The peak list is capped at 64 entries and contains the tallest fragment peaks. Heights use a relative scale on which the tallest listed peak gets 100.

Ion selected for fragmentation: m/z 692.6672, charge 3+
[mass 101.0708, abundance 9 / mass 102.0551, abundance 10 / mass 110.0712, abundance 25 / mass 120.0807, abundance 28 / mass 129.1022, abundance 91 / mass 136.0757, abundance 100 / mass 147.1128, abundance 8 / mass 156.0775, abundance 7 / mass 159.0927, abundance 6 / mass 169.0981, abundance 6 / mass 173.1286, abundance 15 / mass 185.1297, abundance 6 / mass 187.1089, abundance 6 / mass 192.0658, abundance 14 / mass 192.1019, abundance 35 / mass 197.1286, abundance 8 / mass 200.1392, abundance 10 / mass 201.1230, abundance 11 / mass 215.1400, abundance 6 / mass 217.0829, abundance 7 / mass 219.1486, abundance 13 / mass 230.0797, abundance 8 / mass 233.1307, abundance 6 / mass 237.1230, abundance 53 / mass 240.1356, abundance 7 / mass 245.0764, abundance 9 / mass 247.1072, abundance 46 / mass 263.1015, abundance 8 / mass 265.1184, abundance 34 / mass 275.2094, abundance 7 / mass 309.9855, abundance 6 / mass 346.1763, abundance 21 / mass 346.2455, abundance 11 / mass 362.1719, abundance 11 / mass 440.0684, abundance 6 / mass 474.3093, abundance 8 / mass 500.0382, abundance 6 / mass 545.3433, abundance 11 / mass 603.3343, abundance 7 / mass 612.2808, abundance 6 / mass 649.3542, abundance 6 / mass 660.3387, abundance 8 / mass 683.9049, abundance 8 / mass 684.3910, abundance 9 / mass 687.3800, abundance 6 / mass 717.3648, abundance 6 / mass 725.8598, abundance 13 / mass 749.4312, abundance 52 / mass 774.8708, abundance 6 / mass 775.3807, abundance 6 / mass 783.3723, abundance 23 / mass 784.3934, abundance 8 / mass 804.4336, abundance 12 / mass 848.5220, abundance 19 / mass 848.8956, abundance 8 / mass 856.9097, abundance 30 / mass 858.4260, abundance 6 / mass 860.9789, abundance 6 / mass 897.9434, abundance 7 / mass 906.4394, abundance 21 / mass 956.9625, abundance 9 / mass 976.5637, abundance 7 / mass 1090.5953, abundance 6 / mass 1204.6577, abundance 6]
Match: YTVFDMDNNQVGFAQAKK, 0.99
Mods: none
Precursor error: +0.7 ppm
Bond coverage: 15 of 17
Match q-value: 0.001
Protein match: Lysosomal aspartic protease-like (LOC103508123, A0A3Q0IQP8)
Location: 174-191
Taxon: Diaphorina citri
Neutral mass: 2074.980 Da
Annotation:
101.0708	Imm-Q
120.0807	Imm-F
129.1022	y1-H2O
136.0757	Imm-Y
147.1128	y1
173.1286	int. TV-CO
200.1392	int. AK
201.1230	int. TV
230.0797	int. DN
237.1230	a2
247.1072	b2-H2O
263.1015	int. FD
265.1184	b2
275.2094	y2
346.1763	b3-H2O
346.2455	y3
362.1719	int. VFD
474.3093	y4
545.3433	y5
660.3387	y12^2+
725.8598	y13^2+
749.4312	y7
774.8708	y14-NH3^2+
783.3723	y14^2+
856.9097	y15^2+
897.9434	y16-NH3^2+
906.4394	y16^2+
956.9625	y17^2+
976.5637	y9
1090.5953	y10
1204.6577	y11

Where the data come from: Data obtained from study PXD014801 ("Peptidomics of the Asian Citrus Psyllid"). Species of origin: Diaphorina citri. Enzyme: none (no digestion step). Mass spectrometer used: Orbitrap Fusion Lumos.